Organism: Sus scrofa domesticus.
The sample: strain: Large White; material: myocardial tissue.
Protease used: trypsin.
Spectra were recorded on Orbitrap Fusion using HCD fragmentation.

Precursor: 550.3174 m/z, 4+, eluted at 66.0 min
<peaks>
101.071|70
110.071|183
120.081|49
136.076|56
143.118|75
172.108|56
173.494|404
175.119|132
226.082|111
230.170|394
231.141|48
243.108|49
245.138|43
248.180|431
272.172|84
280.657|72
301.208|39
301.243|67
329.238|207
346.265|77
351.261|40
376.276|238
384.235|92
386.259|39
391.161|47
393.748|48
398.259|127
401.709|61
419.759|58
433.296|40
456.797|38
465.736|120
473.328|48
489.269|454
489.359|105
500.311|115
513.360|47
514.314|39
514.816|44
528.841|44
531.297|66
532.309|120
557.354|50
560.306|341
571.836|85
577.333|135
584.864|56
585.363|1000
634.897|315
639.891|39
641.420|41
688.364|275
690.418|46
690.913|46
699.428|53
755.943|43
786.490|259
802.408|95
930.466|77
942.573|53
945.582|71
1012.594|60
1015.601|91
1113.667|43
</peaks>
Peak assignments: 376.28 -> y1, 489.36 -> y2, 786.49 -> y5, 393.75 -> y5^2, 500.31 -> y7^2, 585.36 -> y9^2, 634.90 -> y10^2, 755.94 -> y12^2, 329.24 -> b1, 489.27 -> b2, 560.31 -> b3, 688.36 -> b4, 802.41 -> b5, 930.47 -> b6, 690.42 -> y11-17^2, 301.24 -> a1, 532.31 -> a3, 243.11 -> QN internal, 384.24 -> GIGR internal, 101.07 -> Q immonium, 230.17 -> intact tag
Ranking:
* (+229.16)-VC(+57.02)AQNQVGIGRPAELK(+229.16) (very high)
Modifications: a TMT 6/10/11-plex tag on the N-terminus, carbamidomethylation on C2 and a TMT 6/10/11-plex tag on K16 | Mass error: -0.1 ppm | Cleavages seen: 11 of 15 | Observed mass: 2197.240 Da | Order not fixed by the main ion series: G8-I9, G10-R11, P12-E14